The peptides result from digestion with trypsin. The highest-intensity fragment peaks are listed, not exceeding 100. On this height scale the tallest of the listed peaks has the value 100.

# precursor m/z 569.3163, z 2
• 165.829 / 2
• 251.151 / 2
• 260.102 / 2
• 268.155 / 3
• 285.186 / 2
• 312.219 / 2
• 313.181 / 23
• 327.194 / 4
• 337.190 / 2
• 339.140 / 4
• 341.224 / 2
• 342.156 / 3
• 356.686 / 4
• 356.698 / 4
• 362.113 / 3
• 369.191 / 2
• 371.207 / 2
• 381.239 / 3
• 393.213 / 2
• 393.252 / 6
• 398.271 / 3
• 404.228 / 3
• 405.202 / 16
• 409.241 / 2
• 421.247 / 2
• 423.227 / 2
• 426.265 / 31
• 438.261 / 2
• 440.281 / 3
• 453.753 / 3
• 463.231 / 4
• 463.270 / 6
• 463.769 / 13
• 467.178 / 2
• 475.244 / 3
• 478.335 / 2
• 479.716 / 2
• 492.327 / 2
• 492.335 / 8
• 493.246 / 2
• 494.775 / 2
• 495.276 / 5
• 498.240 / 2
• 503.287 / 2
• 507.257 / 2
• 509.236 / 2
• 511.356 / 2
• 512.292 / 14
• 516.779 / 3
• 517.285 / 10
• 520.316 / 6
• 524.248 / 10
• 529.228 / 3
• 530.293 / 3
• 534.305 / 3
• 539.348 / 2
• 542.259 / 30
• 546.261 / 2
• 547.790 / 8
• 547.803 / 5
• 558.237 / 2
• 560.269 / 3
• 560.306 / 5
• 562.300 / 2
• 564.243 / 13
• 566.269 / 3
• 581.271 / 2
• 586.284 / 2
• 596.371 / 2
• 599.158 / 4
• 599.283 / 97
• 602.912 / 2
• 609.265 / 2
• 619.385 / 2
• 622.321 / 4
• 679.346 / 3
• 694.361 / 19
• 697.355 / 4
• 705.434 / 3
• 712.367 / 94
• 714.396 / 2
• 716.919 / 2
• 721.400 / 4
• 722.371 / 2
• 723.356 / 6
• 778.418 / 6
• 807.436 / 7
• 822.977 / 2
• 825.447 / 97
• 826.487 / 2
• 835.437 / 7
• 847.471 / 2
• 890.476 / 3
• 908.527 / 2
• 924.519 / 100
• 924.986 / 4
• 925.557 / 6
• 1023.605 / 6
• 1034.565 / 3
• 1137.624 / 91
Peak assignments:
  924.519 y10
  825.447 y9
  599.283 y7
  712.367 y8
  1137.624 p
  426.265 b4
  542.259 y6
  313.181 b3
  694.361 y8-H2O
  405.202 y5
  512.292 y11++
  524.248 y6-H2O
  807.436 y9-H2O
  560.306 p-H2O++
  339.140 int HGGS
  356.686 y8++
  453.753 y10-H2O++
  404.228 y9-H2O++
  398.271 a4
  285.186 a3
  503.287 y11-H2O++
  539.348 b5
  409.241 b4-NH3
  511.356 a5
  581.271 y7-H2O
  596.371 b6
  847.471 b9
ID: NVVLLGHGGSGK [almost certain, 99%]
Calculated monoisotopic mass: 1136.6302 Da; Precursor error: -10.7 ppm; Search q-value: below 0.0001; Measured neutral mass: 1136.618 Da